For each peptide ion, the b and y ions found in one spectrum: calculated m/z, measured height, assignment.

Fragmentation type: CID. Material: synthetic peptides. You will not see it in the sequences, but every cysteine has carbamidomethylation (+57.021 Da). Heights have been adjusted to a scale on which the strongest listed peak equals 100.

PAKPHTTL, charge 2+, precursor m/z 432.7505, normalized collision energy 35
169.10 17 (b2+) | 197.63 7 (b4++) | 233.15 20 (y2+) |
297.19 13 (b3+) | 316.68 25 (b6++) | 334.20 7 (y3+) |
348.71 15 (y6++) | 367.20 100 (b7++) | 384.22 7 (y7++) |
394.24 7 (b4+) | 471.26 3 (y4+) | 531.30 23 (b5+) |
568.31 52 (y5+) | 632.35 20 (b6+) | 696.40 37 (y6+) |
733.40 3 (b7+) | 767.44 23 (y7+)

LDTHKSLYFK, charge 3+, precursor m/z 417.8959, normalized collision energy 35
147.11 1 (y1+) | 229.12 12 (b2+) | 294.18 2 (y2+) |
298.16 4 (b5++) | 329.18 1 (y5++) | 341.68 6 (b6++) |
393.23 8 (y6++) | 398.22 4 (b7++) | 457.24 8 (y3+) |
461.76 12 (y7++) | 467.22 2 (b4+) | 512.28 54 (y8++) |
553.29 5 (b9++) | 570.33 100 (y4+) | 595.32 3 (b5+) |
657.36 10 (y5+) | 785.46 4 (y6+)

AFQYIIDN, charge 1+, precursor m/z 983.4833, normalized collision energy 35
347.17 6 (b3+) | 474.26 5 (y4+) | 510.23 25 (b4+) |
623.32 100 (b5+) | 637.32 9 (y5+) | 736.40 93 (b6+) |
765.38 19 (y6+) | 851.43 51 (b7+) | 912.45 15 (y7+)

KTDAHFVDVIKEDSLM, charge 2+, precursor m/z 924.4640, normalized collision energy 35
345.18 4 (b3+) | 416.21 4 (b4+) | 457.72 1 (b8++) |
525.26 2 (y9++) | 553.27 11 (b5+) | 563.80 2 (b10++) |
594.24 2 (y5+) | 627.85 4 (b11++) | 648.33 1 (y11++) |
692.37 11 (b12++) | 700.34 14 (b6+) | 716.86 2 (y12++) |
722.34 22 (y6+) | 749.88 44 (b13++) | 752.38 4 (y13++) |
793.40 25 (b14++) | 799.41 19 (b7+) | 809.89 4 (y14++) |
835.42 18 (y7+) | 849.94 100 (b15++) | 860.42 27 (y15++) |
914.44 16 (b8+) | 934.49 9 (y8+) | 1013.51 18 (b9+) |
1049.52 12 (y9+) | 1126.59 41 (b10+) | 1148.59 10 (y10+) |
1254.68 9 (b11+) | 1295.66 10 (y11+) | 1383.73 1 (b12+) |
1432.71 6 (y12+) | 1498.75 2 (b13+) | 1503.75 7 (y13+)

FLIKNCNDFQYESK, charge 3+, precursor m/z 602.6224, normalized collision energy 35
234.14 4 (y2+) | 261.16 13 (b2+) | 363.19 1 (y3+) |
374.24 4 (b3+) | 401.19 2 (y6++) | 502.34 1 (b4+) |
503.24 5 (b8++) | 515.73 2 (y8++) | 526.25 7 (y4+) |
576.78 4 (b9++) | 595.74 3 (y9++) | 616.38 2 (b5+) |
640.81 1 (b10++) | 654.31 9 (y5+) | 716.81 16 (y11++) |
722.34 1 (b11++) | 773.35 100 (y12++) | 786.86 2 (b12++) |
801.38 6 (y6+) | 830.38 5 (b13++) | 890.46 1 (b7+) |
916.40 2 (y7+)

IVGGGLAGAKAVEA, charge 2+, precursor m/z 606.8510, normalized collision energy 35
213.16 9 (b2+) | 219.10 11 (y2+) | 270.18 4 (b3+) |
318.17 5 (y3+) | 327.20 2 (b4+) | 358.70 4 (y8++) |
384.22 8 (b5+) | 389.20 5 (y4+) | 412.75 5 (b10++) |
415.24 1 (y9++) | 443.75 5 (y10++) | 448.27 11 (b11++) |
472.26 2 (y11++) | 497.31 44 (b6+) | 500.77 21 (y12++) |
517.30 17 (y5+) | 550.31 75 (y13++) | 562.33 77 (b13++) |
568.35 34 (b7+) | 588.34 44 (y6+) | 625.37 5 (b8+) |
645.36 48 (y7+) | 696.40 18 (b9+) | 716.39 51 (y8+) |
824.50 11 (b10+) | 829.48 6 (y9+) | 886.50 9 (y10+) |
895.54 20 (b11+) | 943.52 5 (y11+) | 994.60 100 (b12+) |
1000.54 46 (y12+) | 1099.61 2 (y13+)

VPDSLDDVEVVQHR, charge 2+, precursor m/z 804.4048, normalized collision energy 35
312.16 12 (b3+) | 440.24 29 (y3+) | 512.27 6 (b5+) |
539.30 41 (y4+) | 627.30 18 (b6+) | 638.37 35 (y5+) |
648.83 41 (y11++) | 706.34 35 (y12++) | 742.33 24 (b7+) |
754.87 100 (y13++) | 767.42 59 (y6+) | 841.39 35 (b8+) |
866.48 41 (y7+) | 970.44 12 (b9+) | 981.51 47 (y8+) |
1069.50 18 (b10+) | 1096.54 53 (y9+) | 1168.57 12 (b11+) |
1209.62 12 (y10+) | 1296.63 12 (b12+) | 1411.68 12 (y12+) |
1433.69 12 (b13+)

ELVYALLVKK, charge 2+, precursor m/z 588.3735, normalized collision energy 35
243.13 19 (b2+) | 275.21 9 (y2+) | 342.20 8 (b3+) |
374.28 10 (y3+) | 417.78 14 (y7++) | 467.31 45 (y8++) |
487.36 31 (y4+) | 505.27 2 (b4+) | 523.85 15 (y9++) |
576.30 2 (b5+) | 600.44 23 (y5+) | 671.48 64 (y6+) |
689.39 5 (b6+) | 802.47 8 (b7+) | 834.54 100 (y7+) |
901.54 10 (b8+) | 933.61 46 (y8+) | 1029.63 2 (b9+)

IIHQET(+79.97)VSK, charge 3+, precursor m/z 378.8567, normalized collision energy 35
147.11 8 (y1+) | 227.18 12 (b2+) | 234.14 9 (y2+) |
246.65 2 (b4++) | 257.62 3 (y4++) | 311.17 13 (b5++) |
322.14 4 (y5++) | 333.21 11 (y3+) | 364.23 20 (b3+) |
386.17 2 (y6++) | 401.68 68 (b6++) | 451.21 11 (b7++) |
454.70 99 (y7++) | 492.29 3 (b4+) | 494.73 5 (b8++) |
511.24 100 (y8++) | 514.23 7 (y4+) | 621.34 1 (b5+) |
643.27 3 (y5+) | 771.33 1 (y6+) | 802.35 2 (b6+)

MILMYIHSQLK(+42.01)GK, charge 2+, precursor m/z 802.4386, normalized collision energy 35
245.13 9 (b2+) | 358.22 22 (b3+) | 374.24 15 (y3+) |
420.24 3 (y7++) | 476.78 8 (y8++) | 487.32 13 (y4+) |
489.26 8 (b4+) | 495.25 1 (b8++) | 558.31 13 (y9++) |
559.28 5 (b9++) | 615.38 37 (y5+) | 615.82 7 (b10++) |
623.83 51 (y10++) | 652.32 30 (b5+) | 680.38 84 (y11++) |
700.88 2 (b11++) | 702.41 69 (y6+) | 729.39 3 (b12++) |
736.92 14 (y12++) | 765.40 20 (b6+) | 839.47 100 (y7+) |
902.46 31 (b7+) | 952.56 65 (y8+) | 989.49 12 (b8+) |
1115.62 64 (y9+) | 1117.55 15 (b9+) | 1230.64 20 (b10+) |
1246.66 27 (y10+) | 1359.75 11 (y11+) | 1400.74 27 (b11+) |
1457.76 6 (b12+)

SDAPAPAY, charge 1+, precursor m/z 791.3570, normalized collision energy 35
253.12 1 (y2+) | 350.17 100 (y3+) | 371.16 4 (b4+) |
421.21 2 (y4+) | 442.19 19 (b5+) | 518.26 92 (y5+) |
539.25 3 (b6+) | 589.30 20 (y6+) | 610.28 63 (b7+)

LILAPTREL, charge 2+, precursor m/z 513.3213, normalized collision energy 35
227.18 39 (b2+) | 308.18 8 (y5++) | 340.26 29 (b3+) |
343.70 1 (y6++) | 383.25 17 (b7++) | 400.24 24 (y7++) |
411.30 57 (b4+) | 447.77 5 (b8++) | 456.78 2 (y8++) |
615.35 100 (y5+) | 686.38 43 (y6+) | 765.50 2 (b7+) |
799.47 85 (y7+) | 894.54 1 (b8+)

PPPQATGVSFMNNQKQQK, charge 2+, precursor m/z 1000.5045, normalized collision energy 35
403.23 3 (y3+) | 420.22 5 (b4+) | 491.26 6 (b5+) |
531.32 5 (y4+) | 583.29 1 (y9++) | 592.31 4 (b6+) |
649.33 1 (b7+) | 659.38 2 (y5+) | 676.34 1 (y11++) |
704.85 2 (y12++) | 748.40 17 (b8+) | 755.38 3 (y13++) |
773.43 6 (y6+) | 790.90 5 (y14++) | 799.39 3 (b15++) |
835.43 7 (b9+) | 854.93 14 (y15++) | 863.42 14 (b16++) |
887.47 13 (y7+) | 903.45 83 (y16++) | 927.45 17 (b17++) |
951.98 100 (y17++) | 982.50 42 (b10+) | 1018.51 9 (y8+) |
1113.54 4 (b11+) | 1165.58 8 (y9+) | 1227.58 3 (b12+) |
1252.61 23 (y10+) | 1341.63 4 (b13+) | 1351.68 3 (y11+) |
1408.70 13 (y12+) | 1469.68 5 (b14+) | 1509.75 9 (y13+) |
1580.78 6 (y14+) | 1597.78 14 (b15+) | 1708.84 1 (y15+) |
1725.84 2 (b16+) | 1805.90 13 (y16+)

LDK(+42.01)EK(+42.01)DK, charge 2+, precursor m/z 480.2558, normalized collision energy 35
147.11 6 (y1+) | 229.12 25 (b2+) | 262.14 14 (y2+) |
366.20 57 (y5++) | 399.22 35 (b3+) | 407.20 2 (b6++) |
423.71 26 (y6++) | 432.25 32 (y3+) | 528.27 12 (b4+) |
561.29 59 (y4+) | 698.37 12 (b5+) | 731.39 100 (y5+) |
813.40 21 (b6+) | 846.42 49 (y6+)